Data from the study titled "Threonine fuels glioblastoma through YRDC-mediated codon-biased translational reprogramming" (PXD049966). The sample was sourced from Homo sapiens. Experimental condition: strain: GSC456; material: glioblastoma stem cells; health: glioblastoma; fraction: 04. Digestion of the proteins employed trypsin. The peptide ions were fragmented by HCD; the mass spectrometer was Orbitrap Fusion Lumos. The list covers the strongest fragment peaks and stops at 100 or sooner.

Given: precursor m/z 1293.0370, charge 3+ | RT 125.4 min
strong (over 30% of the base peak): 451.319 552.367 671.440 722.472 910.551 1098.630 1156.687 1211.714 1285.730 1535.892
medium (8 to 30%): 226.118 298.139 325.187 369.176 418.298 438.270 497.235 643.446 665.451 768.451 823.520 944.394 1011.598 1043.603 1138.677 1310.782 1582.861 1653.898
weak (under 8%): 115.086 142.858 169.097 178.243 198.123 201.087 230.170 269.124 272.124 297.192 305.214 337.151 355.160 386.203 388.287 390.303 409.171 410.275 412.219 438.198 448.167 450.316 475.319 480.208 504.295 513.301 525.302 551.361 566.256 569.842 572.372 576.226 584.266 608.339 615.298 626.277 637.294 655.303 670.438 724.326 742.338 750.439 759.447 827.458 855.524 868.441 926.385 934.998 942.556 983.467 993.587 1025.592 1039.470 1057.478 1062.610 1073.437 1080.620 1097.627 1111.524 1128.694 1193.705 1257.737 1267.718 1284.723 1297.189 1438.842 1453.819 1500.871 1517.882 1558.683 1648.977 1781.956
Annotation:
m/z 451.319: y1
m/z 552.367: y2
m/z 665.451: y3
m/z 722.472: y4
m/z 823.520: y5
m/z 910.551: y6
m/z 1011.598: y7
m/z 1098.630: y8
m/z 1211.714: y9
m/z 1310.782: y10
m/z 1438.842: y11
m/z 1535.892: y12
m/z 768.451: y12²⁺
m/z 1648.977: y13
m/z 418.298: b1
m/z 475.319: b2
m/z 572.372: b3
m/z 671.440: b4
m/z 855.524: b6
m/z 942.556: b7
m/z 1043.603: b8
m/z 1156.687: b9
m/z 1285.730: b10
m/z 1453.819: b12
m/z 1582.861: b13
m/z 1653.898: b14
m/z 1781.956: b15
m/z 993.587: y7-H2O
m/z 1080.620: y8-H2O
m/z 1193.705: y9-H2O
m/z 1517.882: y12-H2O
m/z 759.447: y12-H2O²⁺
m/z 1025.592: b8-H2O
m/z 1138.677: b9-H2O
m/z 1267.718: b10-H2O
m/z 390.303: a1
m/z 643.446: a4
m/z 1128.694: a9
m/z 1257.737: a10
m/z 169.097: int(PA)
m/z 198.123: int(PQ-CO)
m/z 201.087: int(AE)
m/z 226.118: int(PQ)
m/z 272.124: int(PSS)
m/z 298.139: int(EPA)
m/z 325.187: int(PQV)
m/z 369.176: int(PAEA)
m/z 438.270: int(LPQV)
m/z 497.235: int(PAEAQ)
m/z 525.302: int(PQVLS)
m/z 584.266: int(PAEAQS)
m/z 615.298: int(PSSTIE)
m/z 305.214: tag ion
Peptide: (tmtpro)-LGPVPSSTIEPAEAQSASSDLPQVLSTSTGLTK(tmtpro) 99%
Monoisotopic mass: 3876.0865 Da | Mass error: +0.7 ppm | Explained intensity: 85% | Cleavages seen: 26 of 32 | Observed mass: 3876.089 Da